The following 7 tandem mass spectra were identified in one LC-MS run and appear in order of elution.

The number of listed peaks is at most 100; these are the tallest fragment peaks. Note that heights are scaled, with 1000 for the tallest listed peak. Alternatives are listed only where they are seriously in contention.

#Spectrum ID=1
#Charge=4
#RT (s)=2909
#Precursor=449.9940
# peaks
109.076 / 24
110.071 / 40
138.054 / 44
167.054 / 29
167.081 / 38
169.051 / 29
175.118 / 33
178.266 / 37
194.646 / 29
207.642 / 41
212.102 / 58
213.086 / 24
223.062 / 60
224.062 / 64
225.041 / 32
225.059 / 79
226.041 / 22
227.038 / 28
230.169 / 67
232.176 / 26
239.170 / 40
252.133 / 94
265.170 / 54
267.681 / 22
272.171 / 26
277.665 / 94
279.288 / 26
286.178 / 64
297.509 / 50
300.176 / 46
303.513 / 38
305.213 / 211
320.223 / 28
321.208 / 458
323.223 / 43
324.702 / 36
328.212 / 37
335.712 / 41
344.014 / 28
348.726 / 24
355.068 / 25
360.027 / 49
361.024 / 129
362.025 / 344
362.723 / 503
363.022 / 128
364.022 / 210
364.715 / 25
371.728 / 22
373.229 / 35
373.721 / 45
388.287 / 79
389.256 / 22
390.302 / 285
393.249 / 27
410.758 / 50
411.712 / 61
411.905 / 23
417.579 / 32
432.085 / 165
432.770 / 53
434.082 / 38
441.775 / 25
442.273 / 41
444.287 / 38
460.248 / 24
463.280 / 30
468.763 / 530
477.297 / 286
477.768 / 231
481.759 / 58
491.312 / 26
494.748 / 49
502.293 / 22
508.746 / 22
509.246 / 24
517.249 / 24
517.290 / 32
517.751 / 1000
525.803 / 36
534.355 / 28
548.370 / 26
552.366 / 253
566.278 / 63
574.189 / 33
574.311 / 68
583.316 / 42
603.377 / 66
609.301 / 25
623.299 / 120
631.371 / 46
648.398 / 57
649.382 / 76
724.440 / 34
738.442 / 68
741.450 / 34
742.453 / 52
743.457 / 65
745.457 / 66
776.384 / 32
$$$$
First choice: (+304.21)-RPPS(+79.97)PDPNTK(+304.21)
Conf.: 0.95
Modifications: a TMTpro tag on the N-terminus, phosphorylation on S4 and a TMTpro tag on K10 | Formula: C63[13C]14H128N17[15N]4O25P | Calculated monoisotopic mass: 1795.9479 Da | Explained intensity: 40% | Order not shown by the fragments: R1-P3, P5-D6, T9-K10
Assignments: 552.366 = y2, 328.212 = b3++, 411.712 = b4++, 517.751 = b6++, 566.278 = b7++, 623.299 = b8++, 534.355 = y2-H2O, 267.681 = y2-H2O++, 648.398 = y3-H2O, 649.382 = y3-NH3, 324.702 = y3-H2O++, 745.457 = y4-H2O, 373.229 = y4-H2O++, 373.721 = y4-NH3++, 724.440 = b4-H3PO4, 362.723 = b4-H3PO4++, 468.763 = b6-H3PO4++, 508.746 = b6-H2O++, 517.290 = b7-H3PO4++, 574.311 = b8-H3PO4++, 574.189 = internal PPS(+79.97)PD, 305.213 = whole tag, 509.246 = b6-H2O++ isotope

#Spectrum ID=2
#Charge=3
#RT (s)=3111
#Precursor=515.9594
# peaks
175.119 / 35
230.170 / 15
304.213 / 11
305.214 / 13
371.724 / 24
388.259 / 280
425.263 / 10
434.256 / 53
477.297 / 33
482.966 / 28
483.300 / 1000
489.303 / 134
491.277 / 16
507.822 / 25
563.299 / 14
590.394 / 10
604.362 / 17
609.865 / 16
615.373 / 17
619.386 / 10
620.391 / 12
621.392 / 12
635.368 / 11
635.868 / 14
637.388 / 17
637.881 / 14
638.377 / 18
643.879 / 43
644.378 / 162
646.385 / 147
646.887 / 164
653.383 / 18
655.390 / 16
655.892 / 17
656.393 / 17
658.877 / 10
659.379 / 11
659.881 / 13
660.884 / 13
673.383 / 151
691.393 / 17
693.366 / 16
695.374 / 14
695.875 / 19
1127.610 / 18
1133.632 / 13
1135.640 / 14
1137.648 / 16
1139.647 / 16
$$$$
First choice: (+304.21)-EGLS(+79.97)PAK(+304.21)R
Conf.: 0.98
Modifications: a TMTpro tag on the N-terminus, phosphorylation on S4 and a TMTpro tag on K7 | Formula: C52[13C]14H115N14[15N]4O21P | Calculated monoisotopic mass: 1544.8573 Da | Explained intensity: 58% | Order not shown by the fragments: P5-A6
Assignments: 175.119 = y1, 304.213 = y2++, 388.259 = y4++, 434.256 = b1, 491.277 = b2, 604.362 = b3, 590.394 = y2-NH3, 507.822 = y7-H3PO4++, 673.383 = b4-H3PO4, 637.388 = b7-H3PO4++, 483.300 = prec-H3PO4+++, 305.214 = whole tag

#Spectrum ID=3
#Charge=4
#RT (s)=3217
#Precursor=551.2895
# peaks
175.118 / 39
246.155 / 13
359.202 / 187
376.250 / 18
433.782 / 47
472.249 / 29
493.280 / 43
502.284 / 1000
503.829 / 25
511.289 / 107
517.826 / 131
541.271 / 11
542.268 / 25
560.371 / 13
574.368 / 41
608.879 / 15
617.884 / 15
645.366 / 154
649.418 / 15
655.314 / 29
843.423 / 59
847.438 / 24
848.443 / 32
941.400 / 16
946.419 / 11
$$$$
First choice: (+304.21)-K(+304.21)EPAISSQNS(+79.97)PEAR
Conf.: 0.95
Modifications: a TMTpro tag on the N-terminus, a TMTpro tag on K1 and phosphorylation on S10 | Formula: C78[13C]14H155N22[15N]4O33P | Calculated monoisotopic mass: 2201.1339 Da | Explained intensity: 18% | Order not shown by the fragments: K1-E2, P3-A4, S7-S10, P11-E12
Assignments: 175.118 = y1, 246.155 = y2, 472.249 = y4, 433.782 = b2++, 517.826 = b4++, 574.368 = b5++, 617.884 = b6++, 541.271 = y5-H3PO4, 655.314 = y6-H3PO4, 608.879 = b6-H2O++

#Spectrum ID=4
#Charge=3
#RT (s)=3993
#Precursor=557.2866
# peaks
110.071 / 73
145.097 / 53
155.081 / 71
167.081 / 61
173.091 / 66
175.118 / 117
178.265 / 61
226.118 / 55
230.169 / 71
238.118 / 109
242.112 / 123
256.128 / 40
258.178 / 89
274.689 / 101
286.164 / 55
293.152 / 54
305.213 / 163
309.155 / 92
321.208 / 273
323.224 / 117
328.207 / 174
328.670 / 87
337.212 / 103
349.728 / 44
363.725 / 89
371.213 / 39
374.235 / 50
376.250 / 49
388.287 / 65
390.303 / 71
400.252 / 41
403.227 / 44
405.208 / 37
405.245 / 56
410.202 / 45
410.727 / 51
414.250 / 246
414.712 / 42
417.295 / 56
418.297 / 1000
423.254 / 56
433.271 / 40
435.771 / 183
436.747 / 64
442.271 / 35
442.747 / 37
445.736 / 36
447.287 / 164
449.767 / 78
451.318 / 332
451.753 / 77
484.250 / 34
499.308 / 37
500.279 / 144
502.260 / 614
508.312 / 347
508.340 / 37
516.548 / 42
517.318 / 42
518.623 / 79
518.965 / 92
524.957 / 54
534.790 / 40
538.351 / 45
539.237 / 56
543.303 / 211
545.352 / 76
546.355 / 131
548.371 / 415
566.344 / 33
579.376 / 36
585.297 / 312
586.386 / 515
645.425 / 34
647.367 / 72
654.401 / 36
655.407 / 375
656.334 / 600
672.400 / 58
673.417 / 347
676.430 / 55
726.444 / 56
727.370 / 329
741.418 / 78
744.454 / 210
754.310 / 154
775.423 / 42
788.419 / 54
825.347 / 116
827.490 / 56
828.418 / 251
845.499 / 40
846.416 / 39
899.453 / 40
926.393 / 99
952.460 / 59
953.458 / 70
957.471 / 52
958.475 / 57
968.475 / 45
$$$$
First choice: (+304.21)-LPASATAAT(+79.97)PTER
Conf.: 0.99
Modifications: a TMTpro tag on the N-terminus and phosphorylation on T9 | Formula: C62[13C]7H118N17[15N]2O26P | Calculated monoisotopic mass: 1668.8409 Da | Explained intensity: 50% | Order not shown by the fragments: P2-A3, A8-T9, T11-E12
Assignments: 175.118 = y1, 405.208 = y3, 502.260 = y4, 754.310 = y6, 825.347 = y7, 926.393 = y8, 418.297 = b1, 586.386 = b3, 673.417 = b4, 744.454 = b5, 845.499 = b6, 484.250 = y4-H2O, 585.297 = y5-H3PO4, 293.152 = y5-H3PO4++, 656.334 = y6-H3PO4, 328.670 = y6-H3PO4++, 727.370 = y7-H3PO4, 828.418 = y8-H3PO4, 414.712 = y8-H3PO4++, 899.453 = y9-H3PO4, 655.407 = b4-H2O, 726.444 = b5-H2O, 827.490 = b6-H2O, 390.303 = a1, 645.425 = a4, 145.097 = internal AT-CO, 155.081 = internal AT-H2O, 173.091 = internal AT, 238.118 = internal PAS-H2O, 256.128 = internal PAS, 305.213 = whole tag

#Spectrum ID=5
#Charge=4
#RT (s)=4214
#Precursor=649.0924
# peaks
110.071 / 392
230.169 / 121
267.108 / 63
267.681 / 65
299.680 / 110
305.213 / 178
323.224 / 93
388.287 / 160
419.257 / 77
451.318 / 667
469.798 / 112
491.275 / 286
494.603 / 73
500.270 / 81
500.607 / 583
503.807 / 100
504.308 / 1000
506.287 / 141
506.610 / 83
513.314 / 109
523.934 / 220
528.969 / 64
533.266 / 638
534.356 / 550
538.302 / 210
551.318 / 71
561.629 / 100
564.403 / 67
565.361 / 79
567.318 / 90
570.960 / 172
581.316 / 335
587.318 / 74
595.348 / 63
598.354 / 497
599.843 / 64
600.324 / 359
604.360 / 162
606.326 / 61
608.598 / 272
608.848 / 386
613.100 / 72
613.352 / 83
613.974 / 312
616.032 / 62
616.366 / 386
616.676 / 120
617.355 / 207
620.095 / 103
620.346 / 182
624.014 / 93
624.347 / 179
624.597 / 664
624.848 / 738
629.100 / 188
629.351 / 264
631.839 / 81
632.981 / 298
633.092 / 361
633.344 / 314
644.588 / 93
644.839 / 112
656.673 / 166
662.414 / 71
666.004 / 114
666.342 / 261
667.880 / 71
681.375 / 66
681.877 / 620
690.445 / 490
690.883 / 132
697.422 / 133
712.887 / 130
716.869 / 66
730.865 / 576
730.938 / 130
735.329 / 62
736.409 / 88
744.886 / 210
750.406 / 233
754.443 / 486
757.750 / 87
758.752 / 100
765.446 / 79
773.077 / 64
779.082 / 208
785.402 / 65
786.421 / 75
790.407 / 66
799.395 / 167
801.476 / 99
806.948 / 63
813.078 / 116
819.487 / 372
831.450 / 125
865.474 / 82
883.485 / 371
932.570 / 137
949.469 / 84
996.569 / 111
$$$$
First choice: (+304.21)-NSK(+304.21)S(+79.97)PEEHLEGVM(+15.99)K(+304.21)
Conf.: 0.99
Modifications: a TMTpro tag on the N-terminus, a TMTpro tag on K3, phosphorylation on S4, oxidation on M13 and a TMTpro tag on K14 | Formula: C90[13C]21H185N22[15N]6O37PS | Calculated monoisotopic mass: 2592.3440 Da | Explained intensity: 61% | Order not shown by the fragments: P5-E6
Assignments: 451.318 = y1, 598.354 = y2, 299.680 = y2++, 697.422 = y3, 754.443 = y4, 883.485 = y5, 996.569 = y6, 567.318 = y7++, 631.839 = y8++, 744.886 = y10++, 419.257 = b1, 506.287 = b2, 469.798 = b3++, 666.342 = b6++, 730.865 = b7++, 799.395 = b8++, 533.266 = b8+++, 570.960 = b9+++, 613.974 = b10+++, 632.981 = b11+++, 666.004 = b12+++, 534.356 = y2-CH4SO, 267.681 = y2-CH4SO++, 690.445 = y4-CH4SO, 819.487 = y5-CH4SO, 865.474 = y5-H2O, 932.570 = y6-CH4SO, 599.843 = y8-CH4SO++, 712.887 = y10-CH4SO++, 504.308 = b4-H3PO4++, 617.355 = b6-H3PO4++, 681.877 = b7-H3PO4++, 750.406 = b8-H3PO4++, 806.948 = b9-H3PO4++, 624.597 = prec-H3PO4++++, 633.092 = prec-CH4SO++++, 644.588 = prec-H2O++++, 644.839 = prec-NH3++++, 267.108 = internal EH, 735.329 = internal PEEHLE, 110.071 = immonium H, 305.213 = whole tag, 624.848 = prec-H3PO4++++ isotope, 633.344 = prec-CH4SO++++ isotope

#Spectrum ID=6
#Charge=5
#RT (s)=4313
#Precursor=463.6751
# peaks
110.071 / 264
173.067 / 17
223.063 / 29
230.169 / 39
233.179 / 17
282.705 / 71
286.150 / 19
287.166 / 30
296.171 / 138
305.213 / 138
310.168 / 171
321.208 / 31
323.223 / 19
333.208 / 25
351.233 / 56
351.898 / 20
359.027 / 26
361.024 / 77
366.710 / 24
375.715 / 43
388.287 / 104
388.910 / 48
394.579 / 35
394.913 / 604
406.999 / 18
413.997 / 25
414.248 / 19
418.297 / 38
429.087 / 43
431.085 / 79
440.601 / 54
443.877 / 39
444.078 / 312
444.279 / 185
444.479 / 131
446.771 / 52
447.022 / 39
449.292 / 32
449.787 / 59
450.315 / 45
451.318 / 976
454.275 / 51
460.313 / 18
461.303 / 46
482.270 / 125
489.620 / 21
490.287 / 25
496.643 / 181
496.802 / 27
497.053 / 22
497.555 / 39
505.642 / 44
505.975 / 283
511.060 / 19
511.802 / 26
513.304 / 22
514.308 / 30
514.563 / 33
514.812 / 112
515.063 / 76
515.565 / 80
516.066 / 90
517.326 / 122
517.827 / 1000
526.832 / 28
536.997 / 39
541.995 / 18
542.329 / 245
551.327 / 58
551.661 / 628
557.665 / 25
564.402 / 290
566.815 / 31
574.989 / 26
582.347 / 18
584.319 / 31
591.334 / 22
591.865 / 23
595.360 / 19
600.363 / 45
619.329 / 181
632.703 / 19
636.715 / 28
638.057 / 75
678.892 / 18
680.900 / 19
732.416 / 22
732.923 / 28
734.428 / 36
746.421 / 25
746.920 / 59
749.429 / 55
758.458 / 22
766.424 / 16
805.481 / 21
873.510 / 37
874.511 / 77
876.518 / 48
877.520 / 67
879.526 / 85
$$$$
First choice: (+304.21)-LK(+304.21)S(+79.97)DERPVHIK(+304.21)
Conf.: 0.98
Modifications: a TMTpro tag on the N-terminus, a TMTpro tag on K2, phosphorylation on S3 and a TMTpro tag on K11 | Formula: C82[13C]21H176N21[15N]6O29P | Calculated monoisotopic mass: 2313.3392 Da | Explained intensity: 48% | Order not shown by the fragments: K2-D4, P7-V8
Assignments: 451.318 = y1, 564.402 = y2, 282.705 = y2++, 351.233 = y3++, 449.292 = y5++, 351.898 = y6+++, 591.865 = y7++, 394.913 = y7+++, 418.297 = b1, 566.815 = b4++, 584.319 = b9+++, 460.313 = b3-H3PO4++, 517.827 = b4-H3PO4++, 582.347 = b5-H3PO4++, 758.458 = b8-H3PO4++, 444.078 = prec-H3PO4^5, 286.150 = internal ER, 482.270 = internal ERPV, 490.287 = internal RPVH, 110.071 = immonium H, 305.213 = whole tag, 444.279 = prec-H3PO4^5 isotope, 444.479 = prec-H3PO4^5 2nd isotope

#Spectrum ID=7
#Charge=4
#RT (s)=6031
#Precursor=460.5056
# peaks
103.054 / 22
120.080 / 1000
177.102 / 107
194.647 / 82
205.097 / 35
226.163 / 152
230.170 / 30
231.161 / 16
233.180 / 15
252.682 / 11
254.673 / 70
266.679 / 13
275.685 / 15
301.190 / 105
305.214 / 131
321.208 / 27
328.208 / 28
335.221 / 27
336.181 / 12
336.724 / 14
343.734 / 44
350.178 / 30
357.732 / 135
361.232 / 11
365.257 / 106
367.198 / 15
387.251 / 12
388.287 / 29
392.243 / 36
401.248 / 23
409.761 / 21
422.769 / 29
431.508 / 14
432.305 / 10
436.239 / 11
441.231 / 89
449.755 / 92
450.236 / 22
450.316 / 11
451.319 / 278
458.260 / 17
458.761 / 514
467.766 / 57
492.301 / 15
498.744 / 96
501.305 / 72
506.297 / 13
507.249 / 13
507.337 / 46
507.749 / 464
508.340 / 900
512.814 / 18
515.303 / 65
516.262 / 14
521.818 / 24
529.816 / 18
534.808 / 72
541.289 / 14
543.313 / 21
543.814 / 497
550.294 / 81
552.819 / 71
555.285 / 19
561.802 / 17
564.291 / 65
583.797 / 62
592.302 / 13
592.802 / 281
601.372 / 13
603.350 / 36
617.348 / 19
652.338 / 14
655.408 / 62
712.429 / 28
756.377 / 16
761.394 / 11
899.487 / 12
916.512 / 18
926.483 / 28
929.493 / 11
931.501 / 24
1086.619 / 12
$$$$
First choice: (+304.21)-RAS(+79.97)LSDIGFGK(+304.21)
Conf.: 0.99
Modifications: a TMTpro tag on the N-terminus, phosphorylation on S3 and a TMTpro tag on K11 | Formula: C66[13C]14H134N17[15N]4O25P | Calculated monoisotopic mass: 1837.9948 Da | Explained intensity: 79% | Order not shown by the fragments: L4-S5
Assignments: 451.319 = y1, 226.163 = y1++, 508.340 = y2, 254.673 = y2++, 655.408 = y3, 328.208 = y3++, 712.429 = y4, 231.161 = b1++, 266.679 = b2++, 350.178 = b3++, 450.236 = b5++, 507.749 = b6++, 564.291 = b7++, 592.802 = b8++, 601.372 = b3-H3PO4, 301.190 = b3-H3PO4++, 357.732 = b4-H3PO4++, 401.248 = b5-H3PO4++, 441.231 = b5-H2O++, 916.512 = b6-H3PO4, 458.761 = b6-H3PO4++, 498.744 = b6-H2O++, 515.303 = b7-H3PO4++, 555.285 = b7-H2O++, 1086.619 = b8-H3PO4, 543.814 = b8-H3PO4++, 583.797 = b8-H2O++, 617.348 = b9-H3PO4++, 177.102 = internal GF-CO, 205.097 = internal GF, 120.080 = immonium F, 305.214 = whole tag

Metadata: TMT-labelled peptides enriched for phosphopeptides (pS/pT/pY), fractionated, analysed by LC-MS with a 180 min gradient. The digestion used trypsin. Ions fragmented via HCD.